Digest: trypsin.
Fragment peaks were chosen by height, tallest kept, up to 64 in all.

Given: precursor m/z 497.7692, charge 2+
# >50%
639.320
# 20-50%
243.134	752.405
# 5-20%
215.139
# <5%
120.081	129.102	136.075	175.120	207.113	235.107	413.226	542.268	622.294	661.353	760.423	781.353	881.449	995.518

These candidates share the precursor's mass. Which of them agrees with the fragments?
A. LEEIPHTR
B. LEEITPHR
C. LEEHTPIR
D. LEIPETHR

Answer: D

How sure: 99%
What each peak is:
| m/z | ion |
|---|---|
| 175.120 | y1 |
| 215.139 | a2 |
| 243.134 | b2 |
| 413.226 | y3 |
| 542.268 | y4 |
| 622.294 | y5-17 |
| 639.320 | y5 |
| 752.405 | y6 |
| 881.449 | y7 |